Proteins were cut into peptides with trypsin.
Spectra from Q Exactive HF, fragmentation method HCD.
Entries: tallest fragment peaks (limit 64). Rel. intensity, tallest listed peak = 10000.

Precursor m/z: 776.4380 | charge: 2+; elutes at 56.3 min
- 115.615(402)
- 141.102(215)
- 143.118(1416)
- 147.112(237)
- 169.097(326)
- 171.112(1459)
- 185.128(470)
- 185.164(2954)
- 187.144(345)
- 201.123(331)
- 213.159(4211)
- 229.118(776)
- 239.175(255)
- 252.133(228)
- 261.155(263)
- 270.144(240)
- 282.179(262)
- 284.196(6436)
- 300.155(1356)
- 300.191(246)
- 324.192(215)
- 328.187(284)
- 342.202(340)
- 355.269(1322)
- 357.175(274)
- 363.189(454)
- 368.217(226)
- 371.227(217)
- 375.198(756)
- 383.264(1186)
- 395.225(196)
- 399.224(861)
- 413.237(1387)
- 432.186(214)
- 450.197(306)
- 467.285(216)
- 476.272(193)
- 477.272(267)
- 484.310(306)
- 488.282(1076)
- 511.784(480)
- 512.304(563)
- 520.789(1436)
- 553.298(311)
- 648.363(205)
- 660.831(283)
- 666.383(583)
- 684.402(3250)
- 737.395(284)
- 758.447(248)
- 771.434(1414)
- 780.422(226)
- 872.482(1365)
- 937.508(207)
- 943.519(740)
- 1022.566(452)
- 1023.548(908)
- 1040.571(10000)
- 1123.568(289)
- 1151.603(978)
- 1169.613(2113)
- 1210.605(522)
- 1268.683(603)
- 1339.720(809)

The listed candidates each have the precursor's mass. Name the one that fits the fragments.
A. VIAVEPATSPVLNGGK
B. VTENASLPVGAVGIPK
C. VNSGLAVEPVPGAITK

(A)

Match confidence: near certain, 99%
Annotated peaks:
141.10	int. PA-CO
143.12	int. AV-CO
147.11	y1
169.10	int. PA
171.11	int. AV
185.13	int. IA
185.16	a2
201.12	int. VE-CO
213.16	b2
229.12	int. VE
252.13	int. PAT-H2O
261.16	y3
270.14	int. PAT
284.20	b3
300.16	int. AVE
355.27	a4
357.18	int. PATS
375.20	y4
383.26	b4
413.24	int. IAVE
484.31	a5
488.28	y5
511.78	y11-H2O++
512.30	b5
520.79	y11++
553.30	int. PATSPV
684.40	y7
771.43	y8
872.48	y9
943.52	y10
1022.57	y11-H2O
1023.55	y11-NH3
1040.57	y11
1151.60	y12-H2O
1169.61	y12
1268.68	y13
1339.72	y14
Likely interfering peptide: TLQSGESIQSLYAR [z=2] - y6 737.40, y8 937.51, y10 1123.57, y11 1210.61